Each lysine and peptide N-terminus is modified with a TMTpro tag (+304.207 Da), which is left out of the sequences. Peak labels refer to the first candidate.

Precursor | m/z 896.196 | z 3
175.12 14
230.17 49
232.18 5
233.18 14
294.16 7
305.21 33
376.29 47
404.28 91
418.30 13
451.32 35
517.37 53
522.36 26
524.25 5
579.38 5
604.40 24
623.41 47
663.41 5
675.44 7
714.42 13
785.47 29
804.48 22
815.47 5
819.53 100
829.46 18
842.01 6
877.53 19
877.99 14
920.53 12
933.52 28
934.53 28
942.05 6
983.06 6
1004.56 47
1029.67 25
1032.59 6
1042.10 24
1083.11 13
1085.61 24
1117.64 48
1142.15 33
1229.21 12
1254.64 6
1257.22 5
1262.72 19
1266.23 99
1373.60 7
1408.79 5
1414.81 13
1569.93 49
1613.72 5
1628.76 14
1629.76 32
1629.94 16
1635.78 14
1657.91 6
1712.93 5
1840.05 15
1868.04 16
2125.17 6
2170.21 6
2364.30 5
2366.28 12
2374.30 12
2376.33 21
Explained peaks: 451.32 y1 +K, 522.36 y2 +A, 623.41 y3 +T, 819.53 y5 +PV, 1029.67 y7 +PI, 1569.93 y12, 785.47 y12^2, 842.01 y13^2 +L, 877.53 y14^2 +A, 942.05 y15^2 +E, 1042.10 y17^2 +AE, 2170.21 y18 +S, 1085.61 y18^2, 1142.15 y19^2 +I, 404.28 b1 +V, 517.37 b2 +I, 604.40 b3 +S, 675.44 b4 +A, 804.48 b5 +E, 933.52 b6 +E, 1004.56 b7 +A, 1117.64 b8 +L, 714.42 b11^2 +PGR, 1657.91 b13 +TE, 829.46 b13^2, 877.99 b14^2 +P, 1868.04 b15 +I, 934.53 b15^2, 983.06 b16^2 +P, 1032.59 b17^2 +V, 1083.11 b18^2 +T, 376.29 a1, 1840.05 a15, 305.21 intact tag
What it could be: {"VISAEEALPGRTEPIPVTAK": "very high"}
Mods: only the fixed ones | Matched intensity: 68% | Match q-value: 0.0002 | Observed mass: 2685.566 Da

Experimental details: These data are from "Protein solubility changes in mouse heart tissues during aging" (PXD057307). Origin (species): Mus musculus. The study examines how protein solubility changes in mouse heart tissue with aging, profiling soluble and insoluble protein fractions. Samples from different ages were labeled with 18-plex TMT, pooled and fractionated, so each run holds all conditions. Recorded for this sample: material: heart tissue; fraction: 40. The protease here was trypsin. Fragmentation was carried out by HCD, with Q Exactive HF as the instrument.